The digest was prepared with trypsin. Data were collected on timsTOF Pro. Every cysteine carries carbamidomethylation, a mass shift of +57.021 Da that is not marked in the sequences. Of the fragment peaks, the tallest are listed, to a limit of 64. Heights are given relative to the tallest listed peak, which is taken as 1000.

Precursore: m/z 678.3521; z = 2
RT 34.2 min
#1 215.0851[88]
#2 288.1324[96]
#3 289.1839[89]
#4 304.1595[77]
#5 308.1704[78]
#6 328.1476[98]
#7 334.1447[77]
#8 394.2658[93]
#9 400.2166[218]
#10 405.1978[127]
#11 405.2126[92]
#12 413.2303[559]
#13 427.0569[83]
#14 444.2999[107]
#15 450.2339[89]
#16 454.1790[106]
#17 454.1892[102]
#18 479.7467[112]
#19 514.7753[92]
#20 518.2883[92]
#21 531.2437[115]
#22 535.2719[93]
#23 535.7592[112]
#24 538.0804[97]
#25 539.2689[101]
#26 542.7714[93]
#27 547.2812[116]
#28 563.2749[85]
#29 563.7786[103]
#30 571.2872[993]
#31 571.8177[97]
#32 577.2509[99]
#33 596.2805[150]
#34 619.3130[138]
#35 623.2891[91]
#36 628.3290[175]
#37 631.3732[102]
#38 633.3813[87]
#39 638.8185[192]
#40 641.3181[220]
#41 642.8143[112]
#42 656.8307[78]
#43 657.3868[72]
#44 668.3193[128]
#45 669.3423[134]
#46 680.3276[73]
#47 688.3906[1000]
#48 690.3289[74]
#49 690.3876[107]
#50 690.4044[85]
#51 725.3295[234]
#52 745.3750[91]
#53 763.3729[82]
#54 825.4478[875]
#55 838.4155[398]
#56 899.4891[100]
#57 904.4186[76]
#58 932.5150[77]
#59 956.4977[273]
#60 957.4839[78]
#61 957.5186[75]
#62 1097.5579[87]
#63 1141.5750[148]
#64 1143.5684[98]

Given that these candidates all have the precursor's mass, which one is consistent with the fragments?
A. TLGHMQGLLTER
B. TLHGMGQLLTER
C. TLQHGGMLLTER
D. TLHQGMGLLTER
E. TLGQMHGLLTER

E (TLGQMHGLLTER).

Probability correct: 99%
Fragment matches: {"304.1595": "y2", "308.1704": "internal HGL", "400.2166": "b4", "405.2126": "y3", "413.2303": "y7^2+", "518.2883": "y4", "542.7714": "y9^2+", "571.2872": "y10^2+", "619.3130": "y11-NH3^2+", "631.3732": "y5", "668.3193": "b6", "669.3423": "parent-H2O^2+", "688.3906": "y6", "725.3295": "b7", "825.4478": "y7", "838.4155": "b8", "956.4977": "y8", "1141.5750": "y10"}